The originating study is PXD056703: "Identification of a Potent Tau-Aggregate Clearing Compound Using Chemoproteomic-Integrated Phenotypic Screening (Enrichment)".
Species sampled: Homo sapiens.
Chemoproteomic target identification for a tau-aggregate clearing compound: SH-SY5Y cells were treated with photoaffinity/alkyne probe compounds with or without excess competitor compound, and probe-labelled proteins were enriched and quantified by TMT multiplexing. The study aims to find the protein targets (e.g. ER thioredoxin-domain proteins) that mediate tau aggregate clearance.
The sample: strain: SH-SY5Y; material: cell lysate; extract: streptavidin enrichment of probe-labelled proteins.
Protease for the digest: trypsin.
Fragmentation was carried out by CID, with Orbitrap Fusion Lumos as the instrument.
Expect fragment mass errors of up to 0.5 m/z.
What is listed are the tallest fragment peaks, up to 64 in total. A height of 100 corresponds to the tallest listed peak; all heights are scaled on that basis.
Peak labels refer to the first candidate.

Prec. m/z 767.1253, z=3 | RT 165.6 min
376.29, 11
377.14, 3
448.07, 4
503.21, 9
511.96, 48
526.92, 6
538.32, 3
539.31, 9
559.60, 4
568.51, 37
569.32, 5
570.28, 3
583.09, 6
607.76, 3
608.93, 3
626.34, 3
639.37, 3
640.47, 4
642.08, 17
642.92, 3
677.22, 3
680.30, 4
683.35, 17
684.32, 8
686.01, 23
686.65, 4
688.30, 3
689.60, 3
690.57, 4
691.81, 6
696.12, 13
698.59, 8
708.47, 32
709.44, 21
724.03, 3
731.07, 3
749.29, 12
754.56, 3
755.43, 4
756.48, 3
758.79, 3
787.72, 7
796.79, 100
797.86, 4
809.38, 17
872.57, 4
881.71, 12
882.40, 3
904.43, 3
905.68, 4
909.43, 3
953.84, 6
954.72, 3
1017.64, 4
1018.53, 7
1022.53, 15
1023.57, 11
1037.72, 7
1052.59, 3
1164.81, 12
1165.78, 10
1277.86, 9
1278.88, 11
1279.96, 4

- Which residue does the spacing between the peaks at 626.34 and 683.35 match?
  The two peaks differ by 57.01; this matches glycine (G), residue mass 57.02.

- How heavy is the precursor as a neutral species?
  It comes to 2298.354 Da, via (m/z − 1.00728) × 3.

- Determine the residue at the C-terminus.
  The residue is lysine (K).

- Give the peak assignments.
  376.29 (y1) | 539.31 (y2) | 626.34 (y3) | 683.35 (y4) | 754.56 (y5) | 1022.53 (y8) | 511.96 (y8^2+) | 568.51 (y9^2+) | 642.08 (y10^2+) | 698.59 (y11^2+) | 796.79 (y13^2+) | 881.71 (y15^2+) | 538.32 (b5) | 708.47 (b7) | 1017.64 (b10) | 1164.81 (b11) | 1277.86 (b12) | 639.37 (b12^2+) | 809.38 (b16^2+) | 377.14 (y1 iso1) | 684.32 (y4 iso1) | 1023.57 (y8 iso1) | 1165.78 (b11 iso1)

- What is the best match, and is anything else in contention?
  1. ILPLTGIPVLFLPGNAGSYK(tmt) [99%]

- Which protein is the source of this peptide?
  GPI inositol-deacylase (PGAP1, Q75T13), residues 80 to 99.

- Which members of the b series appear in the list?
  b5, b7, b10, b11, b12 and b16.

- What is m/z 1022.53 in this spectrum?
  m/z 1022.53, ion y8, the last 8 residues (PGNAGSYK), charge 1+.